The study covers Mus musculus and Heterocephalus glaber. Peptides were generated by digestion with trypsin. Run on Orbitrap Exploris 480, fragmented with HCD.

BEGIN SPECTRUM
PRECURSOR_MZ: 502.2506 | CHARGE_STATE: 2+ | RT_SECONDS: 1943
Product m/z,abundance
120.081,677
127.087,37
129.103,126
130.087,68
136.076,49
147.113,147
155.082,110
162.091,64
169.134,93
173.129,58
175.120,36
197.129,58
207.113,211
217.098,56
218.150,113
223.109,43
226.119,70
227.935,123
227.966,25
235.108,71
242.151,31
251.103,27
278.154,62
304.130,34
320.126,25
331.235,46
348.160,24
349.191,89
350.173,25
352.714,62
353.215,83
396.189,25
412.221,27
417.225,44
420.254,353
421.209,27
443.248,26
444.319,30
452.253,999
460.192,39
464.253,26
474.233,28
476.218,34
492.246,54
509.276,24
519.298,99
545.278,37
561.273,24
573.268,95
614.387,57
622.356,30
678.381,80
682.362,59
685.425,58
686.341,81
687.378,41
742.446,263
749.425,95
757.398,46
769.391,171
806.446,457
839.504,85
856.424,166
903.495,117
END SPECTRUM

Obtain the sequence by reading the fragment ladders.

The 2+ precursor at m/z 502.2506 corresponds to a neutral mass of 1002.487 Da.

y series from the C-terminal end, starting value H2O + H+ (19.018):
y1 147.113: +128.095 = K
y2 278.154: +131.041 = M
y3 349.191: +71.037 = A
y5 519.298: +170.107 = possibly A + V, or G + L/I (order not shown)
y6 682.362: +163.064 = Y
y7 769.391: +87.029 = S
y8 856.424: +87.033 = S
Remainder from the last y ion to MH+: 147.07 = F

Sequence with mass gaps: FSSY[170.107 Da]AMK.

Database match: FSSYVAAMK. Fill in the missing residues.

Gap 170.107 -> VA (170.106)
Its calculated mass is 1002.484 Da, and the precursor gives 1002.487.

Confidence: very high
Peak assignments:
120.081 imm F
207.113 a2
769.391 y7
856.424 y8
147.113 y1
129.103 y1-H2O
519.298 y5
349.191 y3
235.108 b2
130.087 y1-NH3
278.154 y2
682.362 y6
217.098 b2-H2O
136.076 imm Y
304.130 b3-H2O
242.151 int. VAA
421.209 int. SYVA
350.173 int. SYV
Probable co-eluting peptide: VPGASM[+15.9949]LLAK [z=2] - b2 197.129, y2 218.150, y3 331.235, b5 412.221, y4 444.319, y7 749.425, y8 806.446, y9 903.495